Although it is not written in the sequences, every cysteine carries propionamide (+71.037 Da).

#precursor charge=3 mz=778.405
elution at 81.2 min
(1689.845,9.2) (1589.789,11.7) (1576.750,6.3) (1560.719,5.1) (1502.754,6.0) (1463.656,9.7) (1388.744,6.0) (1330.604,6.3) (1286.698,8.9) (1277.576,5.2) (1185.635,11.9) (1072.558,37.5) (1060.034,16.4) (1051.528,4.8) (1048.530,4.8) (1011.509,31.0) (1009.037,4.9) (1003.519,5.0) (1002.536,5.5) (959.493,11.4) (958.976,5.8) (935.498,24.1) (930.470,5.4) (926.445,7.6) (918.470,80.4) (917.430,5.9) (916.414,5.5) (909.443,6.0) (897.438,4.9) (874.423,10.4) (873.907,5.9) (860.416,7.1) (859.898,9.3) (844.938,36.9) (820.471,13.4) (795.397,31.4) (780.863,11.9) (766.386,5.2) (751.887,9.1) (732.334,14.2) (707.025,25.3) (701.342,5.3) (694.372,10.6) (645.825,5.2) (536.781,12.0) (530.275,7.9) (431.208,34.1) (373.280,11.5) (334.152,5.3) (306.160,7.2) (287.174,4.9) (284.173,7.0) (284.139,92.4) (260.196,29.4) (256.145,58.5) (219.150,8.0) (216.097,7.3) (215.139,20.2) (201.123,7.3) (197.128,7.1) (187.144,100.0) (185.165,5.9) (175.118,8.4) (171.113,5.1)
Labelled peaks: 260.196: y2, 373.280: y3, 187.144: y3(2+), 820.471: y6, 935.498: y7, 1072.558: y8, 536.781: y8(2+), 1185.635: y9, 1286.698: y10, 694.372: y11(2+), 1502.754: y12, 751.887: y12(2+), 1589.789: y13, 795.397: y13(2+), 844.938: y14(2+), 918.470: y15(2+), 1011.509: y16(2+), 1060.034: y17(2+), 707.025: y17(3+), 215.139: b2, 1051.528: y17-NH3(2+), 197.128: b2-H2O, 256.145: int(PW-CO), 284.139: int(PW), 306.160: int(WF-CO), 334.152: int(WF), 431.208: int(PWF), 530.275: int(PWFV), 732.334: int(PWFVSD)
Matches: {"TIPWFVSDTTLHDFNWIIK": 0.99}
PTMs: none
Molecular formula: C113H161N25O29
Matched intensity: 76%
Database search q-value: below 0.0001
Organism: Bos taurus
Precursor neutral mass: 2332.193 Da
Order taken from the database: T1-I2, F14-W16, I18-K19

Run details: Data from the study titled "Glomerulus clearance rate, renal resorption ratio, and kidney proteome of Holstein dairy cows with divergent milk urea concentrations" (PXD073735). The sample comes from Bos taurus. Recorded for this sample: strain: German Holstein; material: kidney cortex and medulla; medium: total mixed ration, 15% crude protein. The proteins were cleaved with trypsin. The mass spectrometer was Q Exactive HF.